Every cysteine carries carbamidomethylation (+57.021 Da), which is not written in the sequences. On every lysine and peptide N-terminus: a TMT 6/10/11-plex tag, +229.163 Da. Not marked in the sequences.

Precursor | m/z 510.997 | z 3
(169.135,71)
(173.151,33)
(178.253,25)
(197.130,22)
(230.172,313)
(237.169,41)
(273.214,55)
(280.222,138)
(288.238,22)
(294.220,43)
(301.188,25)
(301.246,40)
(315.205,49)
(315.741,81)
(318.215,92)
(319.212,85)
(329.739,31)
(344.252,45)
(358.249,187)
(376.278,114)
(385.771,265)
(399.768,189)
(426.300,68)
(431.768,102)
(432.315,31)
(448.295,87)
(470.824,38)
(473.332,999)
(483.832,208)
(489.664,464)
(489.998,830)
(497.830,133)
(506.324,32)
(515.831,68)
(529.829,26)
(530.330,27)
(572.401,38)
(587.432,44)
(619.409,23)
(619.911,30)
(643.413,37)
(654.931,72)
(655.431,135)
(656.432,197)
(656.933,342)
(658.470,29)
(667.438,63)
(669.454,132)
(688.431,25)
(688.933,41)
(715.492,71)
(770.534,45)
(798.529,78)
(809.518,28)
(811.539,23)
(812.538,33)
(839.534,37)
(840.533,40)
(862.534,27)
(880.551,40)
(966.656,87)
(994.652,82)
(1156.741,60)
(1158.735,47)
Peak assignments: whole tag 230.172; y2^2+ 237.169; b1^2+ 294.220; b2^2+ 329.739; b3^2+ 358.249; y1 376.278; b4^2+ 431.768; y2 473.332; precursor-CH4SO^3+ 489.664; b6^2+ 529.829; b6^2+ 13C 530.330; y3 572.401; b1 587.432; b2 658.470; y4 669.454; b3 715.492; b4-CH4SO 798.529; y6-CH4SO 809.518; b4 862.534; y7-CH4SO 880.551; b6-CH4SO 994.652
Proposed sequence: KAGM[+15.9949]PVPK, almost certain
Mods: oxidation on M4 | Elemental formula: C61[13C]12H126N13[15N]3O16S | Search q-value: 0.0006 | Organism: Desulfitobacterium hafniense | Cleavage: one end was not made by the enzyme

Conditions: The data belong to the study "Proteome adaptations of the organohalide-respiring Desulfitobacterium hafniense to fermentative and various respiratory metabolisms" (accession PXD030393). Biological source: Desulfitobacterium hafniense DCB-2. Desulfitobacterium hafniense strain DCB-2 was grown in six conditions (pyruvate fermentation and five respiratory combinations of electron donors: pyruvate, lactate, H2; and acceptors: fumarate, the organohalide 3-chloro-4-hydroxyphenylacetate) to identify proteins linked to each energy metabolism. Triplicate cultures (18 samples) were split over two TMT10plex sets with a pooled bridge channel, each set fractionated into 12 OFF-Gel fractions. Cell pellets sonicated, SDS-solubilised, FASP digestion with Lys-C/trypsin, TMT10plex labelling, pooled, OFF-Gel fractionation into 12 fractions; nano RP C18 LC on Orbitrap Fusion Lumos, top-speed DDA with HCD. Conditions of this sample: strain: DCB-2; material: cells; extract: OFF-Gel peptide fraction; fraction: 12. The protein sample was treated with trypsin for digestion. Spectra were recorded on Orbitrap Fusion Lumos using HCD fragmentation.